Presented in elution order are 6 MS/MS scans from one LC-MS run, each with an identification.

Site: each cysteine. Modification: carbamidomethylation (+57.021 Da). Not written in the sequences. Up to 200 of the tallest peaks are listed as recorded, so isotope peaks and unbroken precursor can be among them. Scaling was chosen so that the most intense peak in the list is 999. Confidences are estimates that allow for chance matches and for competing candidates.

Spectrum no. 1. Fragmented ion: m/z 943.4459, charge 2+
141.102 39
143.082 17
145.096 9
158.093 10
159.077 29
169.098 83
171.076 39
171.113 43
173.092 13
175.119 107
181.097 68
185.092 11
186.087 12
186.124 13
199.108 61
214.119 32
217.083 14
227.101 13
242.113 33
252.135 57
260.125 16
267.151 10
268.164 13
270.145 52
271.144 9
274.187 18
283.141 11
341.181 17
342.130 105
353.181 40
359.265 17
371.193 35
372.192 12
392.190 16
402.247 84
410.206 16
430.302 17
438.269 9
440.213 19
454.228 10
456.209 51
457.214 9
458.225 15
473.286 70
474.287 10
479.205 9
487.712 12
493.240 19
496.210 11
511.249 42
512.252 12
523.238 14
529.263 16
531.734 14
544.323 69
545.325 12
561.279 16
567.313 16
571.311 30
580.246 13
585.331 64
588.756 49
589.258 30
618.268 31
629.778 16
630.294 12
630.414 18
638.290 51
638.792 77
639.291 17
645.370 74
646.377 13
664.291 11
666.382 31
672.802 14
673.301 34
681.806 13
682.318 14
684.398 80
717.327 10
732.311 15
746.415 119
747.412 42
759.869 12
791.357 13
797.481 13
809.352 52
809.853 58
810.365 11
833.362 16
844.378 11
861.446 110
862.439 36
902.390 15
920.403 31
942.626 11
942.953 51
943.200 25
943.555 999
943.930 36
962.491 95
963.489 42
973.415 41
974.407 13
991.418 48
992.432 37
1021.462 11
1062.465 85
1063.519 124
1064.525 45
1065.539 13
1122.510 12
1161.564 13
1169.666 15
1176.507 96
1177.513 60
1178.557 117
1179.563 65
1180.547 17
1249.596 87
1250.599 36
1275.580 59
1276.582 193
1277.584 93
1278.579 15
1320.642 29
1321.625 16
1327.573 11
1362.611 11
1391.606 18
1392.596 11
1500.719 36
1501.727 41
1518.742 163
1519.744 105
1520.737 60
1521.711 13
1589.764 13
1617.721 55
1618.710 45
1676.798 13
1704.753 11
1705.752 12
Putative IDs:
  APVPEDPGTTETEAWER with an M+1 precursor | 0.90
Intensity explained: 17%; Organism: Frankia alni; Order not shown by the fragments: A1-P2, P4-E5, P7-G8, T12-E13, A14-E16
Peaks accounted for: y(11)+ at 1276.582, y(1)+ at 175.119, y(11)+ isotope at 1277.584, b(2)+ at 169.098, y(11)++ at 638.792, y(14)++ isotope at 809.853, y(14)+ at 1617.721, y(14)++ at 809.352, y(14)+ isotope at 1618.710, a(2)+ at 141.102, y(5)-NH3+ at 673.301, y(7)+ at 920.403, y(12)+ at 1391.606, y(11)++ isotope at 639.291, y(4)+ at 561.279, y(11)-H2O++ at 629.778, y(7)-H2O+ at 902.390, y(11)+ 2nd isotope at 1278.579, y(6)+ at 791.357, b(3)+ at 268.164, y(9)+ at 1122.510, y(8)+ at 1021.462, y(1)-NH3+ at 158.093

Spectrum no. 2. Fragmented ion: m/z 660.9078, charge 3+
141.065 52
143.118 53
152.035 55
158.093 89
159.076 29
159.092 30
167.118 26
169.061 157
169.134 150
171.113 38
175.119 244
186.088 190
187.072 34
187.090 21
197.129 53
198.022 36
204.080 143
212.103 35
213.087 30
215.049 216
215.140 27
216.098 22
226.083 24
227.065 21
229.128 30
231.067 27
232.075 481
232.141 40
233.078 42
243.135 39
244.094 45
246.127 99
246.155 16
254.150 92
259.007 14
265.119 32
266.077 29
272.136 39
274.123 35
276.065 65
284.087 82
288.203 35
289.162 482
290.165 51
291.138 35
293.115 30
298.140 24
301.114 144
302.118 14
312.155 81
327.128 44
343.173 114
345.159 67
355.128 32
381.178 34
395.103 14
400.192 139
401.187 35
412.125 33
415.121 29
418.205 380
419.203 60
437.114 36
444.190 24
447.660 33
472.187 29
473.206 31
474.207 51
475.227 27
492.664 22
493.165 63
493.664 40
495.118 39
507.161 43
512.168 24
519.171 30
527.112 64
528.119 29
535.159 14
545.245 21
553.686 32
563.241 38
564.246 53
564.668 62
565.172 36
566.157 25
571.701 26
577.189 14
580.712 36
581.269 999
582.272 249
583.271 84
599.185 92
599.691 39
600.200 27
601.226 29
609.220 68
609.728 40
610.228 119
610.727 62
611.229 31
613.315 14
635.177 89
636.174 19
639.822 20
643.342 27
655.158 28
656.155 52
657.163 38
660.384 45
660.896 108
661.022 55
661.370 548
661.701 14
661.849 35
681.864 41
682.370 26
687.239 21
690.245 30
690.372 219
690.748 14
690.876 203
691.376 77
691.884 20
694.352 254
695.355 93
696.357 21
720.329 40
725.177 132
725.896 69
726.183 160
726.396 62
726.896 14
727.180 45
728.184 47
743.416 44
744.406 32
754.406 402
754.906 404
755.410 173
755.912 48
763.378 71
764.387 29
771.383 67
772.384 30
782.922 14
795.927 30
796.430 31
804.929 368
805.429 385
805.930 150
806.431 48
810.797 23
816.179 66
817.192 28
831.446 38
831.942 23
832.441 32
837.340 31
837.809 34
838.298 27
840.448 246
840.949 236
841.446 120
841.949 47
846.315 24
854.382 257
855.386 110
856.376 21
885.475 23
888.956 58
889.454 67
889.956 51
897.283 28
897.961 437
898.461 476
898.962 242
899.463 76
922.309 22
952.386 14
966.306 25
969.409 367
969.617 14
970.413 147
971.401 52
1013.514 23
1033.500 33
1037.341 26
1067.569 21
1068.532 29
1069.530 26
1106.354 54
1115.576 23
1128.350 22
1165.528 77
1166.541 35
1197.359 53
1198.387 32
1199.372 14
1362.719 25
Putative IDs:
  ACIEECPVDCIYEGGR, carrying an iron(III) ion in place of three protons (+52.911 Da) at an undetermined site | 0.90
Organism: Frankia alni
Peaks accounted for: y(5)+ at 581.269, y(3)+ at 289.162, b(2)+ at 232.075, y(4)+ at 418.205, y(8)+ at 969.409, y(7)+ at 854.382, y(6)+ at 694.352, y(5)+ isotope at 582.272, y(1)+ at 175.119, internal EG-H2O at 169.061, internal PV-CO at 169.134, y(8)+ isotope at 970.413, a(2)+ at 204.080, y(4)-H2O+ at 400.192, y(7)+ isotope at 855.386, internal CI-CO at 246.127, y(6)+ isotope at 695.355, y(1)-NH3+ at 158.093, y(5)+ 2nd isotope at 583.271, internal PVD at 312.155, y(10)+ at 1165.528, b(3)+ at 345.159, b(6)+ at 816.179, internal DC at 276.065, b(4)+ at 527.112, y(5)-NH3+ at 564.246, internal PV at 197.129, b(5)+ at 656.155, y(3)+ isotope at 290.165, internal EGG at 244.094, b(2)+ isotope at 233.078, y(2)+ at 232.141, y(3)-NH3+ at 272.136, b(5)+ isotope at 657.163, y(10)+ isotope at 1166.541, y(5)++ at 291.138, internal CI at 274.123, internal EG at 187.072, internal YE-CO at 265.119, internal YE at 293.115, internal EG-CO at 159.076, b(4)+ isotope at 528.119, internal CPVD at 472.187, internal EGG-H2O at 226.083, y(6)+ 2nd isotope at 696.357, y(8)-NH3+ at 952.386

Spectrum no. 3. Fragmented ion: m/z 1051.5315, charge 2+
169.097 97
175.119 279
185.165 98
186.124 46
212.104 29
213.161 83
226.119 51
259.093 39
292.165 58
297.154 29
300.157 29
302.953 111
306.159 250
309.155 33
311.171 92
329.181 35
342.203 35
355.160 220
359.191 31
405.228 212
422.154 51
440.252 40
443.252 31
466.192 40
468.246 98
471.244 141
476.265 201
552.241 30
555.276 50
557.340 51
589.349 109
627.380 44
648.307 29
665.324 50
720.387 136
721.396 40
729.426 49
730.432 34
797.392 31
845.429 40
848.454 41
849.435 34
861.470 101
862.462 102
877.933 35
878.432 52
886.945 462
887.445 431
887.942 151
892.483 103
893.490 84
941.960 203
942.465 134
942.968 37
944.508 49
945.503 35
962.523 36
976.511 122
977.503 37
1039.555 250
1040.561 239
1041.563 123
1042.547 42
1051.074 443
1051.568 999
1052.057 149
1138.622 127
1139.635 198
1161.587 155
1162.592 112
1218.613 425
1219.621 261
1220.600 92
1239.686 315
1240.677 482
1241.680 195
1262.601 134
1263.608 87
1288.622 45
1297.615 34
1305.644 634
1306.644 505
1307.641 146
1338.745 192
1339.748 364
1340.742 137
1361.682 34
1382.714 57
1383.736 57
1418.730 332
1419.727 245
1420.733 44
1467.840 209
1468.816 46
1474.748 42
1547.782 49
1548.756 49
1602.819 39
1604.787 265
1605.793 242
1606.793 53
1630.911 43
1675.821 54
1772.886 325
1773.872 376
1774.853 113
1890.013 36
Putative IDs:
  LSQPAGELSGGQQQMLAVMR with an M+1 precursor | 0.99
Intensity explained: 50%; Organism: Frankia alni; Order not shown by the fragments: L1-Q3, G11-Q12
Peaks accounted for: y(12)+ at 1305.644, y(12)+ isotope at 1306.644, y(17)++ at 886.945, y(17)++ isotope at 887.445, y(11)+ at 1218.613, y(13)+ at 1418.730, y(17)+ at 1772.886, y(1)+ at 175.119, y(15)+ at 1604.787, y(11)+ isotope at 1219.621, y(2)+ at 306.159, y(13)+ isotope at 1419.727, y(15)+ isotope at 1605.793, internal PAGE at 355.160, y(3)+ at 405.228, y(18)-H2O++ at 941.960, y(4)+ at 476.265, y(10)+ at 1161.587, y(17)++ 2nd isotope at 887.942, y(12)+ 2nd isotope at 1307.641, y(6)+ at 720.387, y(18)-H2O++ isotope at 942.465, y(8)+ at 976.511, y(10)+ isotope at 1162.592, y(5)+ at 589.349, internal PAGEL at 468.246, internal PA at 169.097, b(3)-H2O+ at 311.171, y(16)+ at 1675.821, y(15)+ 2nd isotope at 1606.793, y(17)-NH3++ at 878.432, internal QP at 226.119, internal PAGELS at 555.276, b(7)-H2O+ at 665.324, y(14)+ at 1547.782, y(12)-NH3+ at 1288.622, y(13)+ 2nd isotope at 1420.733, y(7)+ at 848.454, y(6)+ isotope at 721.396, y(18)-H2O++ 2nd isotope at 942.968, b(3)+ at 329.181, y(17)-H2O++ at 877.933, internal QPA at 297.154, internal GEL at 300.157

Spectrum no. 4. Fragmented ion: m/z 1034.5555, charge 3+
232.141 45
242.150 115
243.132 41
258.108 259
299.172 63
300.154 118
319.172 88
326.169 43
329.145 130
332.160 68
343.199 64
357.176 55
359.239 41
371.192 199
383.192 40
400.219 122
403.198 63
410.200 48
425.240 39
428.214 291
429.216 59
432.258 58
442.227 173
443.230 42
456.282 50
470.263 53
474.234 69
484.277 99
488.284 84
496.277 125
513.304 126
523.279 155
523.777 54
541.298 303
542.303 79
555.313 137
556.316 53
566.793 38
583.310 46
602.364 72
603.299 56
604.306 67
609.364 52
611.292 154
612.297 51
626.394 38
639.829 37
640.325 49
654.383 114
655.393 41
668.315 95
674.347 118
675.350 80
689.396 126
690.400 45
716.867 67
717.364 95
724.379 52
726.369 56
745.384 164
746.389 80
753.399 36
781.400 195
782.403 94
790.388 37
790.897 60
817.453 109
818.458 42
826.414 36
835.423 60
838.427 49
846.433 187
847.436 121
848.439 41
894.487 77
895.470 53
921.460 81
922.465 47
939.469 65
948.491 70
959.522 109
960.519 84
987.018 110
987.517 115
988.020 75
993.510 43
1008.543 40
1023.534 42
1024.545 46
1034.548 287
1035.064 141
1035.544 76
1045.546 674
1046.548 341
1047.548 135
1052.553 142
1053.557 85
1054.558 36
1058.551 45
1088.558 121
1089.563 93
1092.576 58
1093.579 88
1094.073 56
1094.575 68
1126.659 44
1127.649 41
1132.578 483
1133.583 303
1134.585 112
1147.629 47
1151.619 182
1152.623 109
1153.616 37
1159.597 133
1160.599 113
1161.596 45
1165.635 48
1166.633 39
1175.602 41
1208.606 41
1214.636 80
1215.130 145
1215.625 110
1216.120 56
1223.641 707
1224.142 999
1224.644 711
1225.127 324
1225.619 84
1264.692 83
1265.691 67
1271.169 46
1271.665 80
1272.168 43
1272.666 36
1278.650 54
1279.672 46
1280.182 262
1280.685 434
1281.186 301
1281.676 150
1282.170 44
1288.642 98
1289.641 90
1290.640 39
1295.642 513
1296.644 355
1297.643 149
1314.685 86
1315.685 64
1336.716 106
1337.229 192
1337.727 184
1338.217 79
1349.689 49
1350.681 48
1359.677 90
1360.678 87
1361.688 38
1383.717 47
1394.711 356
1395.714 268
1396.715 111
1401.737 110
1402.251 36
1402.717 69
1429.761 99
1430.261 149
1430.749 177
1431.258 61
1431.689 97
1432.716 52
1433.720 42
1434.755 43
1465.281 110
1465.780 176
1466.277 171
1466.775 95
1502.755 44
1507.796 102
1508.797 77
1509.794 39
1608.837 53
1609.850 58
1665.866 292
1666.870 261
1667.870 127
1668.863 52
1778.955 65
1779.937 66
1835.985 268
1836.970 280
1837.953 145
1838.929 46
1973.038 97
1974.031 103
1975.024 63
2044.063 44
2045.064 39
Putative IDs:
  AVAGEILPYAAAHGIGTIVYSPMQSGLLSGR with an M+2 precursor | 0.99
Intensity explained: 62%; Organism: Frankia alni; Order not shown by the fragments: A1-V2, P8-Y9, G26-L27, G30-R31
Peaks accounted for: y(24)++ isotope at 1224.142, y(24)++ 2nd isotope at 1224.644, y(24)++ at 1223.641, y(10)+ at 1045.546, y(12)+ at 1295.642, y(11)+ at 1132.578, y(25)++ isotope at 1280.685, y(13)+ at 1394.711, y(12)+ isotope at 1296.644, y(10)+ isotope at 1046.548, b(6)+ at 541.298, y(11)+ isotope at 1133.583, y(25)++ 2nd isotope at 1281.186, y(16)+ at 1665.866, b(5)+ at 428.214, y(13)+ isotope at 1395.714, y(18)+ at 1835.985, y(25)++ at 1280.182, y(16)+ isotope at 1666.870, internal AGE at 258.108, internal AGEI at 371.192, y(26)++ isotope at 1337.229, y(26)++ 2nd isotope at 1337.727, y(29)++ isotope at 1465.780, y(29)++ 2nd isotope at 1466.277, y(10)++ at 523.279, internal PYAAAH at 611.292, y(12)+ 2nd isotope at 1297.643, y(28)++ isotope at 1430.261, y(24)-NH3++ at 1215.130, y(10)+ 2nd isotope at 1047.548, y(16)+ 2nd isotope at 1667.870, a(6)+ at 513.304, y(7)+ at 689.396, a(5)+ at 400.219, internal GEI at 300.154, b(3)+ at 242.150, y(19)++ isotope at 987.517, b(7)+ at 654.383, y(11)+ 2nd isotope at 1134.585, y(13)+ 2nd isotope at 1396.715, y(19)++ at 987.018, y(24)-NH3++ isotope at 1215.625, y(29)++ at 1465.281, y(8)+ at 817.453, y(26)++ at 1336.716, y(19)+ isotope at 1974.031, y(14)+ at 1507.796, y(28)++ at 1429.761, y(19)+ at 1973.038, y(29)++ 3rd isotope at 1466.775, y(22)++ at 1093.579, y(3)+ at 319.172, y(25)-NH3++ at 1271.665, y(24)-H2O++ at 1214.636, b(6)+ isotope at 542.303, y(14)+ isotope at 1508.797, y(19)++ 2nd isotope at 988.020, y(6)+ at 602.364, y(9)+ at 948.491, internal PYAAA at 474.234, y(22)++ 2nd isotope at 1094.575, internal PYA at 332.160, y(17)+ at 1778.955, internal PYAA at 403.198, b(4)+ at 299.172, y(19)+ 2nd isotope at 1975.024, b(5)+ isotope at 429.216, y(15)+ isotope at 1609.850, y(4)+ at 432.258, y(22)++ isotope at 1094.073, y(24)-NH3++ 2nd isotope at 1216.120, internal VAGE at 357.176, y(10)++ isotope at 523.777, y(15)+ at 1608.837, y(16)+ 3rd isotope at 1668.863, internal PYAAAH isotope at 612.297, b(5)-H2O+ at 410.200, y(25)-H2O++ at 1271.169, y(2)+ at 232.141, y(7)+ isotope at 690.400, y(20)+ at 2044.063, y(25)-NH3++ isotope at 1272.168, y(8)+ isotope at 818.458, y(20)+ isotope at 2045.064, y(14)+ 2nd isotope at 1509.794, y(11)++ at 566.793, y(25)-NH3++ 2nd isotope at 1272.666

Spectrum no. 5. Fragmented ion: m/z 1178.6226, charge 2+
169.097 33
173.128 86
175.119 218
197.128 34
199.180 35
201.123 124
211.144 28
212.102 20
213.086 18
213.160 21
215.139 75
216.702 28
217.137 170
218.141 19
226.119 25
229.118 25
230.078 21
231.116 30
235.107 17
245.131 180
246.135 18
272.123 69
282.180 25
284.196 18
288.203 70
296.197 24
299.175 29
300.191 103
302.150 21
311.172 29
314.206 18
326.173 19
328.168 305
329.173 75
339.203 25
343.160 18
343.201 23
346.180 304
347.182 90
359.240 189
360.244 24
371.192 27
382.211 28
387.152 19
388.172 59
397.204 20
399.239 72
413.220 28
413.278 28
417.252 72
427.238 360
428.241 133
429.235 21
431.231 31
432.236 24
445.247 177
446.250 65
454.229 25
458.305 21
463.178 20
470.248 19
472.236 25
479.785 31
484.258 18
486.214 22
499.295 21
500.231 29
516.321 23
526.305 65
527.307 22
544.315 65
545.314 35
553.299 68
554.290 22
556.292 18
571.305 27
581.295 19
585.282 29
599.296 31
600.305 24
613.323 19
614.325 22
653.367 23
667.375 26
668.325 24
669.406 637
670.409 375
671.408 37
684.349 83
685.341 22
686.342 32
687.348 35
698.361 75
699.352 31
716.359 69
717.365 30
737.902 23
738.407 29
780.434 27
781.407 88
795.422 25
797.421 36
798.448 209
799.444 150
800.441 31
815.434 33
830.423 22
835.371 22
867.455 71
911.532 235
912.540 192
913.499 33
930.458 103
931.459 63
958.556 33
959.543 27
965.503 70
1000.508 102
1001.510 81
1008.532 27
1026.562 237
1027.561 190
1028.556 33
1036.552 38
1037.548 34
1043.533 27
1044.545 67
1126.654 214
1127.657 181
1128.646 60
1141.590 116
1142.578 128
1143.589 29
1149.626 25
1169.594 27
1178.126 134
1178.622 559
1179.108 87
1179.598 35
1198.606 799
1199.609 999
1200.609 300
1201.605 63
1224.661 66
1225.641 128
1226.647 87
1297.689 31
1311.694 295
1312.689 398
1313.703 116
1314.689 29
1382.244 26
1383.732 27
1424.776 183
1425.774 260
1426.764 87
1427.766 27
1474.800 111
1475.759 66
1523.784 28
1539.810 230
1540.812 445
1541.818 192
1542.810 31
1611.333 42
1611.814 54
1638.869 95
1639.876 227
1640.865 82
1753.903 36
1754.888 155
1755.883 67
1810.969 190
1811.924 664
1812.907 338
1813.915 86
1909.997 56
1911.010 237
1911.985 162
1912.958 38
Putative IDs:
  MITVVGDVDLIGDDIEPNVALR with an M+2 precursor | 0.99
Intensity explained: 65%; Organism: Frankia alni; Order not shown by the fragments: M1-I2, P17-N18
Peaks accounted for: y(11)+ isotope at 1199.609, y(11)+ at 1198.606, y(6)+ at 669.406, y(14)+ isotope at 1540.812, y(12)+ isotope at 1312.689, y(6)+ isotope at 670.409, b(4)-H2O+ at 427.238, b(3)-H2O+ at 328.168, b(3)+ at 346.180, y(11)+ 2nd isotope at 1200.609, y(12)+ at 1311.694, y(13)+ isotope at 1425.774, y(9)+ at 1026.562, y(18)+ isotope at 1911.010, y(8)+ at 911.532, y(14)+ at 1539.810, y(15)+ isotope at 1639.876, y(1)+ at 175.119, y(7)+ at 798.448, y(14)+ 2nd isotope at 1541.818, y(8)+ isotope at 912.540, y(9)+ isotope at 1027.561, y(3)+ at 359.240, y(13)+ at 1424.776, b(2)+ at 245.131, b(4)+ at 445.247, a(2)+ at 217.137, y(7)+ isotope at 799.444, b(4)-H2O+ isotope at 428.241, internal TV at 201.123, y(10)+ at 1141.590, y(12)+ 2nd isotope at 1313.703, b(9)+ at 930.458, internal TVV at 300.191, y(15)+ at 1638.869, b(3)+ isotope at 347.182, internal TV-CO at 173.128, y(15)+ 2nd isotope at 1640.865, internal IT at 215.139, b(3)-H2O+ isotope at 329.173, b(7)-H2O+ at 698.361, a(4)+ at 417.252, y(2)+ at 288.203, internal VGD at 272.123, b(7)+ at 716.359, b(10)+ isotope at 1044.545, b(5)-H2O+ at 526.305, b(4)+ isotope at 446.250, b(5)+ at 544.315, y(11)+ 3rd isotope at 1201.605, b(9)+ isotope at 931.459, y(18)+ at 1909.997, y(6)+ 2nd isotope at 671.408, b(8)-H2O+ at 797.421, y(16)+ at 1753.903, b(5)+ isotope at 545.314, internal IT-H2O at 197.128, b(8)+ at 815.434, y(9)+ 2nd isotope at 1028.556, y(7)+ 2nd isotope at 800.441, y(14)+ 3rd isotope at 1542.810, b(7)+ isotope at 717.365, internal PNV at 311.172, internal ITVV at 413.278, internal PNVA at 382.211, internal VVGD at 371.192, b(10)+ at 1043.533, y(7)-H2O+ at 780.434, internal IEPN at 454.229, internal TVV-H2O at 282.180, internal DL at 229.118, internal ITV-H2O at 296.197, y(3)+ isotope at 360.244, a(5)+ at 516.321, b(5)-H2O+ isotope at 527.307, y(4)+ at 458.305, internal PN at 212.102, internal GDVD at 387.152, a(2)+ isotope at 218.141, b(2)+ isotope at 246.135, internal ITV at 314.206, internal LIG at 284.196

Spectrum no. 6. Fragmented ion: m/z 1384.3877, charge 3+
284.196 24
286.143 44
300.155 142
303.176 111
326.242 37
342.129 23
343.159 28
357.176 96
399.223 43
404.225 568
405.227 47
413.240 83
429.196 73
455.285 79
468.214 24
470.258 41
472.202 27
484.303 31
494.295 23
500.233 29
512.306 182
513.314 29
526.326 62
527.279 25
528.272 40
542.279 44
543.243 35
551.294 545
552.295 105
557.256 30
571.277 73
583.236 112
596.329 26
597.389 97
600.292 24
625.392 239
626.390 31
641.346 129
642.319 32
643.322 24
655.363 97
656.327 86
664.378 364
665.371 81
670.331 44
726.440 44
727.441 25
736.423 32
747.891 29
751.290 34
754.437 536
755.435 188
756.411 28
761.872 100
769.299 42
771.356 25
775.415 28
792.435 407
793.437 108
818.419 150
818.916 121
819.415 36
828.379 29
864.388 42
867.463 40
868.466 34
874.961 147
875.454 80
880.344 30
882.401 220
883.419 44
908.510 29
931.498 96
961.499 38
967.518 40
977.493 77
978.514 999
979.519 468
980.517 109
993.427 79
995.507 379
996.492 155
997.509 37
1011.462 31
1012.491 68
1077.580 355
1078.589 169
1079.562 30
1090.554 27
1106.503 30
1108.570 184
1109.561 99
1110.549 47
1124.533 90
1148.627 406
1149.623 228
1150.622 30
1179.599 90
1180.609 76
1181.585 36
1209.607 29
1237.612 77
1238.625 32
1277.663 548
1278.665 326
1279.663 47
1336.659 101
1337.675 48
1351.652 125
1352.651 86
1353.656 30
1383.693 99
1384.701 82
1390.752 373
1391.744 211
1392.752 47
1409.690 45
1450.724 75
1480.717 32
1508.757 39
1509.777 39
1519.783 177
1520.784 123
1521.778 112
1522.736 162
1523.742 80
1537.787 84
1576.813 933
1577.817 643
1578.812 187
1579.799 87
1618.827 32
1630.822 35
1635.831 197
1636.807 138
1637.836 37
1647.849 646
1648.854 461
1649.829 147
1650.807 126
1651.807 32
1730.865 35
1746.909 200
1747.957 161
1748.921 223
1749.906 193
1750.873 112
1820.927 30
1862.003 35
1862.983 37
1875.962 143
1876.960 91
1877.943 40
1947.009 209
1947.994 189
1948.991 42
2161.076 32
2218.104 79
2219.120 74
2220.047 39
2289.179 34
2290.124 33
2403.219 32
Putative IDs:
  LIVEGIEPGSPEDWLILAGDVAEVAGEIEAVWQLFTQR with an M+1 precursor | 0.99
Intensity explained: 68%; Organism: Frankia alni; Order not shown by the fragments: L1-V3, P8-G9, S10-D13, D20-V21, Q37-R38
Peaks accounted for: y(7)+ at 978.514, y(13)+ at 1576.813, y(14)+ at 1647.849, y(13)+ isotope at 1577.817, y(3)+ at 404.225, y(10)+ at 1277.663, y(4)+ at 551.294, b(7)+ at 754.437, y(7)+ isotope at 979.519, y(14)+ isotope at 1648.854, y(6)+ at 792.435, y(9)+ at 1148.627, y(11)+ at 1390.752, y(5)+ at 664.378, y(8)+ at 1077.580, y(10)+ isotope at 1278.665, b(6)+ at 625.392, y(9)+ isotope at 1149.623, b(16)+ at 1748.921, y(11)+ isotope at 1391.744, y(17)+ at 1947.009, y(15)+ at 1746.909, b(15)+ at 1635.831, b(7)+ isotope at 755.435, y(13)+ 2nd isotope at 1578.812, b(5)+ at 512.306, y(12)+ at 1519.783, y(8)+ isotope at 1078.589, b(14)+ at 1522.736, y(16)+ at 1875.962, internal EGI at 300.155, y(12)+ isotope at 1520.784, y(12)+ 2nd isotope at 1521.778, internal PGSPED at 583.236, y(2)+ at 303.176, y(7)+ 2nd isotope at 980.517, y(6)+ isotope at 793.437, y(4)+ isotope at 552.295, b(13)+ at 1336.659, internal LAGD at 357.176, y(16)+ isotope at 1876.960, internal IEAV at 413.240, b(14)+ isotope at 1523.742, b(4)+ at 455.285, y(20)+ at 2218.104, y(20)+ isotope at 2219.120, internal EGIE at 429.196, y(10)+ 2nd isotope at 1279.663, y(11)+ 2nd isotope at 1392.752, y(3)+ isotope at 405.227, a(7)+ at 726.440, internal IVEG at 399.223, y(7)-NH3+ at 961.499, b(3)+ at 326.242, y(14)-NH3+ at 1630.822, b(16)-H2O+ at 1730.865, b(17)+ at 1862.003, y(21)+ at 2289.179, b(7)-H2O+ at 736.423, y(19)+ at 2161.076, b(6)+ isotope at 626.390, y(9)+ 2nd isotope at 1150.622, b(5)+ isotope at 513.314, b(9)+ at 908.510, y(6)-NH3+ at 775.415, internal AGDV at 343.159, a(7)+ isotope at 727.441, b(5)-H2O+ at 494.295, internal PED at 342.129

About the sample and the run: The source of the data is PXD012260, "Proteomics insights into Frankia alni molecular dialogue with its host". The material is from Frankia alni ACN14a. Proteins briefly run into SDS-PAGE, excised as a single band, trypsin-digested; peptides analysed by nanoLC-MS/MS on a Q Exactive HF. The peptides result from digestion with trypsin.